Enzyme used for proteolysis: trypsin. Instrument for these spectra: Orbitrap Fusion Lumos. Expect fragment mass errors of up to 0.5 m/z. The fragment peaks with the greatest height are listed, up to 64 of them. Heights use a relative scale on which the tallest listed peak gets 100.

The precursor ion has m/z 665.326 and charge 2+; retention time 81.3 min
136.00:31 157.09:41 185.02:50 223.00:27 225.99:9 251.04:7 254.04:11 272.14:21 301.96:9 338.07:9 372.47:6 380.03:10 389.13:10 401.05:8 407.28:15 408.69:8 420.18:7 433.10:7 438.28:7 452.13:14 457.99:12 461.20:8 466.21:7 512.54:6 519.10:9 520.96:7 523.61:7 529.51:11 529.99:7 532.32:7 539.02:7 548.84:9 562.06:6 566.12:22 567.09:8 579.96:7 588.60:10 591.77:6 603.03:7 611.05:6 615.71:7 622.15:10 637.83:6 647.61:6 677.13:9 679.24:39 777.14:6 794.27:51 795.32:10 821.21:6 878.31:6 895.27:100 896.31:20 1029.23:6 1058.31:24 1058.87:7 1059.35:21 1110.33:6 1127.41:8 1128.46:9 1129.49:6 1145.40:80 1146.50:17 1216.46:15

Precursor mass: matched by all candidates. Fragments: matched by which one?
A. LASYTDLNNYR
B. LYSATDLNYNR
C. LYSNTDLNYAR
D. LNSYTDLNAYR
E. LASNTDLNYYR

Candidate A. The number of matched b and y ions is 13 for A, 7 for B, 2 for C, 3 for D and 8 for E.

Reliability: 0.99
Peak annotations: 338.07 y2+ | 452.13 y3+ | 566.12 y4+ | 679.24 y5+ | 794.27 y6+ | 895.27 y7+ | 1058.31 y8+ | 529.51 y8++ | 1145.40 y9+ | 1216.46 y10+ | 185.02 b2+ | 272.14 b3+ | 1128.46 y9-NH3+ | 254.04 b3-H2O+ | 157.09 a2+ | 136.00 Y immonium | 567.09 y4+ isotope | 795.32 y6+ isotope | 896.31 y7+ isotope | 1129.49 y9-NH3+ isotope | 1146.50 y9+ isotope